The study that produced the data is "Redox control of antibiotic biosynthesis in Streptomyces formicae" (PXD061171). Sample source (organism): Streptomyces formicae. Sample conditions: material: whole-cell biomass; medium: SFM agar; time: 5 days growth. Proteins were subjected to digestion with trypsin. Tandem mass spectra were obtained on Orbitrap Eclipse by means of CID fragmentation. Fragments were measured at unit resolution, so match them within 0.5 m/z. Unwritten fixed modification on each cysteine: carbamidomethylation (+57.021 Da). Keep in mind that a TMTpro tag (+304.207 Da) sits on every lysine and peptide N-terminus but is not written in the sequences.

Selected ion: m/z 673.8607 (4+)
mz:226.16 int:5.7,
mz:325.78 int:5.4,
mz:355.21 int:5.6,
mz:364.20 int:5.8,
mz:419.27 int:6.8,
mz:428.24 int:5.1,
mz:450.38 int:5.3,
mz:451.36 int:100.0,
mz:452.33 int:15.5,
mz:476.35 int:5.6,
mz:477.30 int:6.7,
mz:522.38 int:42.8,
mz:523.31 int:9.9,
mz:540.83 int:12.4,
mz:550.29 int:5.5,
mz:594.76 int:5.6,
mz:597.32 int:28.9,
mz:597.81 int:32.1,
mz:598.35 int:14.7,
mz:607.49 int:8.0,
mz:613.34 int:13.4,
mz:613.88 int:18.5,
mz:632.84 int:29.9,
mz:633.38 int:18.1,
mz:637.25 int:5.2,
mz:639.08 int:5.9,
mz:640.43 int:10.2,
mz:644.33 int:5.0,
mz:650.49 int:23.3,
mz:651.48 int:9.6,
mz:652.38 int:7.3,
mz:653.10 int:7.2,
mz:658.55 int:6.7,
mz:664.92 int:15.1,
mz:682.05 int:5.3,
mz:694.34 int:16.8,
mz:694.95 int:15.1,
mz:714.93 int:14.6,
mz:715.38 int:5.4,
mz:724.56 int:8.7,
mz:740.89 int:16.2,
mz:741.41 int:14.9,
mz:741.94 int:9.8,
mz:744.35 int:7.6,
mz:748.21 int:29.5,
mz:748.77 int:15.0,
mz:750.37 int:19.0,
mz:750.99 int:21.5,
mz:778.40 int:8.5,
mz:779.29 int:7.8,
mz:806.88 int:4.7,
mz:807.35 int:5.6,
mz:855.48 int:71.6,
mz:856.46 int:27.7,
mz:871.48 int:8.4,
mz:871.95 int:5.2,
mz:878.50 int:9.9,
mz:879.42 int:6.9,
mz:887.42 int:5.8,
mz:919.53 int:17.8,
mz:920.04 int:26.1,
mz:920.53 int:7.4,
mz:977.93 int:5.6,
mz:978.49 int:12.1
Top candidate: ATYSQPQIASFGWTEAQAK
Assignment confidence: near certain
Mods: only the fixed ones
Formula: C110[13C]14H188N26[15N]4O36
Explained intensity: 51%
Peak labels: y1(2+) 226.16, y3(2+) 325.78, y1 451.36, y1 iso1 452.33, y6(2+) 476.35, b2 477.30, y2 522.38, y2 iso1 523.31, y8(2+) 597.81, b9(2+) 632.84, b3 640.43, y3 650.49, y3 iso1 651.48, y10(2+) 714.93, b11-18(2+) 740.89, y11(2+) or b11(2+) 750.37, b12(2+) 778.40, y12(2+) 806.88, b5 855.48, b5 iso1 856.46, y14(2+) 919.53